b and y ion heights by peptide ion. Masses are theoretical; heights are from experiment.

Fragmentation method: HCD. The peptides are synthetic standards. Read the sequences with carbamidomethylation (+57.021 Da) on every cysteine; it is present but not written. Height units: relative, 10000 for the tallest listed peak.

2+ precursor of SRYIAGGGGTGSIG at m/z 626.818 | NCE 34
189.123 : 6001 "y2"; 244.140 : 1250 "b2"; 276.155 : 375 "y3"; 333.177 : 375 "y4"; 381.698 : 750 "b8^2"; 407.204 : 1375 "b3"; 410.209 : 750 "b9^2"; 434.225 : 625 "y5"; 460.733 : 1625 "b10^2"; 489.244 : 1375 "b11^2";
520.288 : 4126 "b4"; 532.760 : 625 "b12^2"; 591.325 : 4875 "b5"; 648.346 : 2000 "b6"; 705.368 : 2500 "b7"; 762.389 : 3250 "b8"; 819.411 : 5498 "b9"; 920.458 : 2625 "b10"; 977.480 : 4126 "b11"; 1064.512 : 10000 "b12"

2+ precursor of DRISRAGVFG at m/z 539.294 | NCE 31
223.108 : 1600 "y2"; 272.135 : 300 "b2"; 314.680 : 200 "b5^2"; 428.243 : 200 "b8^2"; 481.780 : 10000 "y9^2"; 501.778 : 600 "b9^2"; 693.368 : 400 "y7"; 806.452 : 800 "y8"

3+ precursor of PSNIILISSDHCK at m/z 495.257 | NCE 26
147.113 : 300 "y1"; 185.092 : 600 "b2"; 222.605 : 300 "y3^2"; 299.135 : 1000 "b3"; 307.143 : 600 "y2"; 323.634 : 500 "y5^2"; 367.150 : 2400 "y6^2"; 412.219 : 4600 "b4"; 423.692 : 1600 "y7^2"; 444.202 : 1100 "y3";
480.234 : 700 "y8^2"; 525.303 : 5400 "b5"; 536.776 : 800 "y9^2"; 559.229 : 800 "y4"; 589.314 : 400 "b11^2"; 593.318 : 400 "y10^2"; 638.387 : 5698 "b6"; 646.261 : 2400 "y5"; 650.340 : 1300 "y11^2"; 693.856 : 2500 "y12^2";
733.293 : 10000 "y6"; 751.471 : 500 "b7"; 846.377 : 3999 "y7"; 959.461 : 2200 "y8"; 1072.546 : 500 "y9"

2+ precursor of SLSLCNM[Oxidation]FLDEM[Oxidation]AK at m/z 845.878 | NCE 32
147.113 : 1600 "y1"; 201.123 : 10000 "b2"; 218.150 : 2700 "y2"; 288.155 : 8198 "b3"; 365.185 : 3301 "y3"; 401.239 : 700 "b4"; 494.228 : 4700 "y4"; 508.725 : 300 "y8^2"; 561.270 : 400 "b5"; 565.746 : 300 "y9^2";
609.255 : 8501 "y5"; 645.762 : 2500 "y10^2"; 675.313 : 200 "b6"; 702.304 : 800 "y11^2"; 722.339 : 5400 "y6"; 745.820 : 200 "y12^2"; 822.348 : 400 "b7"; 869.407 : 5898 "y7"; 969.417 : 100 "b8"; 1016.443 : 2300 "y8";
1130.486 : 3601 "y9"; 1290.516 : 3301 "y10"; 1403.600 : 500 "y11"; 1490.632 : 800 "y12"

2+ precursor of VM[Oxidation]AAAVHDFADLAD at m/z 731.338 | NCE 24
134.045 : 400 "y1"; 205.082 : 2100 "y2"; 247.111 : 1400 "b2"; 318.148 : 800 "b3"; 389.185 : 500 "b4"; 433.193 : 300 "y4"; 460.222 : 300 "b5"; 479.726 : 200 "b9^2"; 504.230 : 100 "y5"; 515.245 : 400 "b10^2";
559.291 : 200 "b6"; 572.767 : 10000 "y11^2"; 608.286 : 500 "y12^2"; 629.300 : 4600 "b12^2"; 664.819 : 2100 "b13^2"; 696.350 : 200 "b7"; 811.377 : 200 "b8"; 903.384 : 300 "y8"; 958.445 : 400 "b9"; 1002.453 : 200 "y9";
1029.482 : 700 "b10"; 1073.490 : 300 "y10"; 1144.527 : 2700 "y11"; 1215.564 : 1400 "y12"; 1257.593 : 1100 "b12"

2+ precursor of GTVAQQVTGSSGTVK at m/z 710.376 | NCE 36
147.113 : 1500 "y1"; 159.076 : 1300 "b2"; 246.181 : 1300 "y2"; 258.145 : 3301 "b3"; 329.182 : 2400 "b4"; 347.229 : 900 "y3"; 404.250 : 1300 "y4"; 491.282 : 2000 "y5"; 578.314 : 1600 "y6"; 585.299 : 400 "b6";
635.336 : 5298 "y7"; 736.384 : 10000 "y8"; 835.452 : 5698 "y9"; 963.511 : 3701 "y10"; 1091.569 : 1300 "y11"; 1162.606 : 2000 "y12"

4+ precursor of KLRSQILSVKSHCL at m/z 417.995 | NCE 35
132.102 : 4894 "y1"; 292.133 : 10000 "y2"; 307.193 : 1703 "b5^2"; 322.663 : 1703 "y5^2"; 363.735 : 4894 "b6^2"; 372.197 : 1703 "y6^2"; 415.713 : 2127 "y7^2"; 420.277 : 2766 "b7^2"; 429.191 : 4042 "y3"; 459.949 : 1490 "b12^3";
463.793 : 1703 "b8^2"; 472.255 : 1064 "y8^2"; 476.598 : 1703 "y12^3"; 514.292 : 3618 "y13^3"; 516.224 : 5958 "y4"; 613.378 : 2127 "b5"; 644.318 : 4894 "y5"; 714.393 : 851 "y12^2"; 726.462 : 2127 "b6"; 743.387 : 1064 "y6";
830.419 : 3831 "y7"; 839.546 : 426 "b7"; 926.578 : 426 "b8"; 943.503 : 638 "y8"; 1025.647 : 426 "b9"

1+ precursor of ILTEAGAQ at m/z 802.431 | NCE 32
147.076 : 10000 "y1"; 218.114 : 5000 "y2"; 227.175 : 8198 "b2"; 275.135 : 3799 "y3"; 328.223 : 3899 "b3"; 346.172 : 8799 "y4"; 457.266 : 2700 "b4"; 475.215 : 1600 "y5"; 528.303 : 2300 "b5"; 576.262 : 2800 "y6";
585.324 : 1801 "b6"; 656.361 : 1801 "b7"

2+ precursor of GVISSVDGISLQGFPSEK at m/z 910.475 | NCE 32
147.113 : 500 "y1"; 157.097 : 700 "b2"; 270.181 : 1600 "b3"; 276.155 : 600 "y2"; 357.213 : 800 "b4"; 363.187 : 800 "y3"; 444.245 : 300 "b5"; 460.240 : 10000 "y4"; 543.314 : 200 "b6"; 607.309 : 1000 "y5";
658.341 : 200 "b7"; 664.330 : 3201 "y6"; 715.362 : 300 "b8"; 792.389 : 1200 "y7"; 828.446 : 300 "b9"; 905.473 : 1300 "y8"; 915.478 : 200 "b10"; 992.505 : 4500 "y9"; 1105.589 : 600 "y10"; 1162.610 : 2200 "y11";
1277.637 : 3101 "y12"; 1376.706 : 900 "y13"; 1463.738 : 800 "y14"; 1550.770 : 1200 "y15"

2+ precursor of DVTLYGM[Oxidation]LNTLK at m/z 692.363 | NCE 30
147.113 : 600 "y1"; 215.103 : 3899 "b2"; 260.197 : 400 "y2"; 316.150 : 6001 "b3"; 361.245 : 1000 "y3"; 429.234 : 1100 "b4"; 475.287 : 900 "y4"; 478.250 : 2300 "y8^2"; 534.792 : 400 "y9^2"; 588.372 : 900 "y5";
592.298 : 300 "b5"; 735.407 : 800 "y6"; 792.428 : 7598 "y7"; 955.492 : 10000 "y8"; 1068.576 : 1899 "y9"; 1169.623 : 1700 "y10"

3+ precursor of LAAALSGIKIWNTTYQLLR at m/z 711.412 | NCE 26
175.119 : 900 "y1"; 185.128 : 4700 "b2"; 256.166 : 3799 "b3"; 288.203 : 500 "y2"; 327.203 : 4199 "b4"; 346.708 : 500 "y5^2"; 397.232 : 400 "y6^2"; 401.287 : 700 "y3"; 440.287 : 1400 "b5"; 504.777 : 200 "y8^2";
527.319 : 200 "b6"; 529.346 : 900 "y4"; 584.340 : 200 "b7"; 670.390 : 200 "b13^2"; 692.409 : 1899 "y5"; 697.424 : 300 "b8"; 718.406 : 1300 "y11^2"; 774.948 : 900 "y12^2"; 793.457 : 1400 "y6"; 803.459 : 5200 "y13^2";
846.975 : 10000 "y14^2"; 894.504 : 1700 "y7"; 903.517 : 6802 "y15^2"; 938.603 : 900 "b10"; 939.036 : 3999 "y16^2"; 974.554 : 7300 "y17^2"; 1008.547 : 1700 "y8"; 1010.073 : 1899 "y18^2"; 1124.683 : 300 "b11"; 1194.627 : 1700 "y9";
1307.711 : 1000 "y10"; 1435.806 : 400 "y11"

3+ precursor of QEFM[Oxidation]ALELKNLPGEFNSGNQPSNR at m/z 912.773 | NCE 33
175.119 : 1400 "y1"; 258.108 : 2400 "b2"; 289.162 : 600 "y2"; 301.156 : 200 "y5^2"; 376.194 : 700 "y3"; 405.177 : 1500 "b3"; 473.247 : 8301 "y4"; 552.212 : 300 "b4"; 601.305 : 1300 "y5"; 623.249 : 400 "b5";
702.319 : 2100 "y13^2"; 715.348 : 1100 "y6"; 736.333 : 300 "b6"; 758.861 : 200 "y14^2"; 772.370 : 3401 "y7"; 859.402 : 4600 "y8"; 865.376 : 500 "b7"; 879.930 : 400 "y16^2"; 936.472 : 200 "y17^2"; 973.445 : 4299 "y9";
978.460 : 400 "b8"; 1106.555 : 400 "b9"; 1120.513 : 3201 "y10"; 1249.556 : 700 "y11"; 1306.577 : 2100 "y12"; 1333.682 : 200 "b11"; 1403.630 : 10000 "y13"; 1516.714 : 800 "y14"; 1630.757 : 1000 "y15"; 1758.852 : 200 "y16"